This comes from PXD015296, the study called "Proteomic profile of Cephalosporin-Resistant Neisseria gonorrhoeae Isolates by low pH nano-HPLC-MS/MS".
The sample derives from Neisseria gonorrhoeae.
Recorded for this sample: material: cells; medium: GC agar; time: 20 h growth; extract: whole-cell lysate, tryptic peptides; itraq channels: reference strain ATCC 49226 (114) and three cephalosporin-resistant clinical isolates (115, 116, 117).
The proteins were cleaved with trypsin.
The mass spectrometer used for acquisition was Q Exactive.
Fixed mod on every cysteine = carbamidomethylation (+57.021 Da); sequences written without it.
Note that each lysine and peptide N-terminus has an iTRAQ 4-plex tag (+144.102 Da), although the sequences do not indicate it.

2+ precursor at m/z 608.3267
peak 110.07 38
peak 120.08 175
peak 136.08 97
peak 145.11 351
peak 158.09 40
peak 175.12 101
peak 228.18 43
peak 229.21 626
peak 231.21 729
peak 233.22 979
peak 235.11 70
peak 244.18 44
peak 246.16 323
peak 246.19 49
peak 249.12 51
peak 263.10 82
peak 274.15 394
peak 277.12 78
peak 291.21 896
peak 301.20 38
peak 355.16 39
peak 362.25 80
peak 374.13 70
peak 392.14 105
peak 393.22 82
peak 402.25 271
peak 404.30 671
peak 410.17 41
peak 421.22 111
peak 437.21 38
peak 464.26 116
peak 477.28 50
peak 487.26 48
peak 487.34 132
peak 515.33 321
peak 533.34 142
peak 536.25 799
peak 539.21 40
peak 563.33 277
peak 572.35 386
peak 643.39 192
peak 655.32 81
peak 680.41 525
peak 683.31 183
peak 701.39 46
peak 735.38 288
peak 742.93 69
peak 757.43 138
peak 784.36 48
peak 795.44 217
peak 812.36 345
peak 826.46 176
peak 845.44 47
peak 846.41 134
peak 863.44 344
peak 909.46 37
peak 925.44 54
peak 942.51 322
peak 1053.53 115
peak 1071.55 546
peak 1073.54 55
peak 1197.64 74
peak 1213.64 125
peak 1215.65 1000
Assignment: EFDFEIK
Assignment confidence: near certain
PTMs: only the fixed ones
Formula: C52[13C]6H86N10[15N]2O16
Theoretical neutral mass: 1214.6427 Da
Precursor error: -3.1 ppm
Intensity explained: 51%
Backbone bonds with an ion: 6 of 6
Source protein: Serine--tRNA ligase (serS, Q5F752)
Position in protein: 133-139
Order not fixed by the main ion series: none
Explained peaks:
peak 110.07 38 [?]
peak 120.08 175 [imm. F]
peak 136.08 97 [?]
peak 145.11 351 [tag ion]
peak 158.09 40 [?]
peak 175.12 101 [?]
peak 228.18 43 [?]
peak 229.21 626 [?]
peak 231.21 729 [?]
peak 233.22 979 [?]
peak 235.11 70 [?]
peak 244.18 44 [?]
peak 246.16 323 [a1]
peak 246.19 49 [?]
peak 249.12 51 [?]
peak 263.10 82 [?]
peak 274.15 394 [b1]
peak 277.12 78 [?]
peak 291.21 896 [y1]
peak 301.20 38 [?]
peak 355.16 39 [?]
peak 362.25 80 [?]
peak 374.13 70 [internal DFE-H2O]
peak 392.14 105 [internal DFE]
peak 393.22 82 [a2]
peak 402.25 271 [?]
peak 404.30 671 [y2]
peak 410.17 41 [internal FDF]
peak 421.22 111 [b2]
peak 437.21 38 [?]
peak 464.26 116 [?]
peak 477.28 50 [?]
peak 487.26 48 [?]
peak 487.34 132 [?]
peak 515.33 321 [y3-H2O]
peak 533.34 142 [y3]
peak 536.25 799 [b3]
peak 539.21 40 [internal FDFE]
peak 563.33 277 [?]
peak 572.35 386 [?]
peak 643.39 192 [?]
peak 655.32 81 [a4]
peak 680.41 525 [y4]
peak 683.31 183 [b4]
peak 701.39 46 [?]
peak 735.38 288 [?]
peak 742.93 69 [?]
peak 757.43 138 [?]
peak 784.36 48 [a5]
peak 795.44 217 [y5]
peak 812.36 345 [b5]
peak 826.46 176 [?]
peak 845.44 47 [?]
peak 846.41 134 [?]
peak 863.44 344 [?]
peak 909.46 37 [?]
peak 925.44 54 [b6]
peak 942.51 322 [y6]
peak 1053.53 115 [?]
peak 1071.55 546 [?]
peak 1073.54 55 [?]
peak 1197.64 74 [?]
peak 1213.64 125 [?]
peak 1215.65 1000 [precursor]